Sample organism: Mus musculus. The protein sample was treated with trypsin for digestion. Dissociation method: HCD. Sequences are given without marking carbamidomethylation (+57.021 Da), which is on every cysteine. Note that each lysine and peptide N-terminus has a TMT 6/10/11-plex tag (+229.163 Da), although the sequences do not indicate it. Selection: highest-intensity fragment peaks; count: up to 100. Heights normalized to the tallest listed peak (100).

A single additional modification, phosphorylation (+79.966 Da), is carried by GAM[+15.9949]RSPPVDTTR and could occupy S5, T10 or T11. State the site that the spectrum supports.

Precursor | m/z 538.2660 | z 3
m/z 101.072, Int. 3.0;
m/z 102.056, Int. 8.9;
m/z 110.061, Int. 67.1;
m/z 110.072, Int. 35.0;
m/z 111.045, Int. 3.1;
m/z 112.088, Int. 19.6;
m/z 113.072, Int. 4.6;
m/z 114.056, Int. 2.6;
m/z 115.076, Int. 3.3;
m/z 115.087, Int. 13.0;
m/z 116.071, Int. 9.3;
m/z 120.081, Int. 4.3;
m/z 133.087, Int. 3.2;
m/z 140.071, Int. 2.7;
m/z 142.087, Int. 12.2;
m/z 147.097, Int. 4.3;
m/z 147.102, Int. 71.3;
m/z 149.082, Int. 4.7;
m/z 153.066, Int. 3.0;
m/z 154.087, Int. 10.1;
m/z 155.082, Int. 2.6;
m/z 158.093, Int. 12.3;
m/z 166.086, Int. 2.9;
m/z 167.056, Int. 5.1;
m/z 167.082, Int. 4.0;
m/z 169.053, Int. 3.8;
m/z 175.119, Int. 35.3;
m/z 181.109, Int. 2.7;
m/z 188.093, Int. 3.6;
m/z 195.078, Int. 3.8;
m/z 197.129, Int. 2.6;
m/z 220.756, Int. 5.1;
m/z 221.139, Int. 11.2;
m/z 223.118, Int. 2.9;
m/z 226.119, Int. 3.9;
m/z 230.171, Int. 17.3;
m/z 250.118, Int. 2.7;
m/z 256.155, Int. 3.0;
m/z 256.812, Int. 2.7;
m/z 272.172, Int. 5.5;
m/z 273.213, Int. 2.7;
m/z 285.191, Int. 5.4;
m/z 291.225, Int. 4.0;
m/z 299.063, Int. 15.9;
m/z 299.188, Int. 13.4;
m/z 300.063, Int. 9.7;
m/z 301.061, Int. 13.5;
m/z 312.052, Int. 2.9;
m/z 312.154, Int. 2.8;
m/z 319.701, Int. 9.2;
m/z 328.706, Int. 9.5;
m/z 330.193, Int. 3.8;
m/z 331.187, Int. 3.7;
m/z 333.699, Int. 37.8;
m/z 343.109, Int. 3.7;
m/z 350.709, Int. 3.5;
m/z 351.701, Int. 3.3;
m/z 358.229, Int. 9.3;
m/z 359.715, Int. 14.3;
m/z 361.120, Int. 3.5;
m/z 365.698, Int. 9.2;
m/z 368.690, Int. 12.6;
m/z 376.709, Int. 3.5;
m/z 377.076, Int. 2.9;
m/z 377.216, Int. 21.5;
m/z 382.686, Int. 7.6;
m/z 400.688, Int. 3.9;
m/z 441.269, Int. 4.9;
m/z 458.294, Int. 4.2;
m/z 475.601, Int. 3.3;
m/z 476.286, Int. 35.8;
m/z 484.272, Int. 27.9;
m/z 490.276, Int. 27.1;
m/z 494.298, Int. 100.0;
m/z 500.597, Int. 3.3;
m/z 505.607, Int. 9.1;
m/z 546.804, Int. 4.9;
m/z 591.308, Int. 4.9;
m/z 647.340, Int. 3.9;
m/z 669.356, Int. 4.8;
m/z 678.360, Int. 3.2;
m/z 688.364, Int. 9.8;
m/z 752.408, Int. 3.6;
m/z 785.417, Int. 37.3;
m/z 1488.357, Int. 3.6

It sits on S5: GAM[+15.9949]RS[+79.9663]PPVDTTR. Evidence: y3+ at 377.216, y6+ at 688.364 and y7+ at 785.417. Fits S5. Does not fit T10. y3+ at 377.216, y6+ at 688.364 and y7+ at 785.417 will fit S5 but will not fit T11.

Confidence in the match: confident, 98%
Matched peaks: 112.088 [immonium R-NH3], 158.093 [y1-NH3+], 175.119 [y1+], 230.171 [tag ion], 331.187 [b4++], 358.229 [b2+], 365.698 [b5-H3PO4++], 377.216 [y3+], 441.269 [b3-CH4SO+], 505.607 [prec-H3PO4+++], 591.308 [y5+], 688.364 [y6+], 785.417 [y7+]